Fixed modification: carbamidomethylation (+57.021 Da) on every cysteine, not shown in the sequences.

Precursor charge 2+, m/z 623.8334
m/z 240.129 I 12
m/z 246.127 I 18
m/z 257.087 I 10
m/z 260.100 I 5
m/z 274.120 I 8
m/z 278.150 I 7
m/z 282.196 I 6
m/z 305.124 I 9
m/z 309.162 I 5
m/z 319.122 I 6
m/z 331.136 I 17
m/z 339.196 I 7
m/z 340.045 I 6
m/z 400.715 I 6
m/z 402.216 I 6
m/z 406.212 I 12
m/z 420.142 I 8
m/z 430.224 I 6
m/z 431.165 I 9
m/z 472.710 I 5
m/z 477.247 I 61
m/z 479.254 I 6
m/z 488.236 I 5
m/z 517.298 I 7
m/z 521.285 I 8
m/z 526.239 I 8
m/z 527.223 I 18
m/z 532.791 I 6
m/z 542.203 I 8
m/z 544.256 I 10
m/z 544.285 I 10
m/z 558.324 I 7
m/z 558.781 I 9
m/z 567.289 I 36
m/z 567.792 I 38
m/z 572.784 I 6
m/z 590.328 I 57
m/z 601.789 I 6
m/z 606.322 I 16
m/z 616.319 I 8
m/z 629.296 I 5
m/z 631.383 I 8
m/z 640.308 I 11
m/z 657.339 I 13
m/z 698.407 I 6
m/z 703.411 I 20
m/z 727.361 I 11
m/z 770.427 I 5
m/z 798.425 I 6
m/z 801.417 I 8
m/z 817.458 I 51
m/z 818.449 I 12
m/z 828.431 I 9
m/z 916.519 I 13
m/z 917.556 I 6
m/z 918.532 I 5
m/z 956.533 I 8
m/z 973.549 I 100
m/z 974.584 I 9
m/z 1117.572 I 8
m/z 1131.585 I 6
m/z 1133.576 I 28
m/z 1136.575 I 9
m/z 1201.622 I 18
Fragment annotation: 973.549 [y9], 477.247 [y4], 590.328 [y5], 817.458 [y7], 567.792 [y10(2+) iso1], 567.289 [y10(2+)], 1133.576 [y10], 703.411 [y6], 527.223 [b5-17], 246.127 [a2], 657.339 [b6], 916.519 [y8], 406.212 [y3], 640.308 [b6-17], 544.256 [b5], 558.781 [y10-17(2+)], 274.120 [b2], 526.239 [b5-18], 956.533 [y9-17], 278.150 [y2], 400.715 [y7-17(2+)], 770.427 [b7]
Match: LCGVNLLAQMK (confidence 0.99)
Molecular formula: C53H95N15O15S2
Error: -4.1 ppm
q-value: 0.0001
Protein match: Endoribonuclease L-PSP (CCNA_02241, A0A0H3CA66)
Location: 70-80
Organism: Caulobacter vibrioides
Order not shown by the fragments: M10-K11

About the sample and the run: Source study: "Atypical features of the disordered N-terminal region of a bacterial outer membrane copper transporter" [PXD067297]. The analysed material came from Caulobacter vibrioides NA1000. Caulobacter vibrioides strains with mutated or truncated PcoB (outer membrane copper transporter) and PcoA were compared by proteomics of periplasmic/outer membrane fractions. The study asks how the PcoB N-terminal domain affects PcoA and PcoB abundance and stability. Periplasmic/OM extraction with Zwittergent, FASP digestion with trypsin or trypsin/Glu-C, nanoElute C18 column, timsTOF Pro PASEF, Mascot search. Sample details: strain: NA1000; medium: PYE. Digestion protease: trypsin. Spectrometer: timsTOF Pro.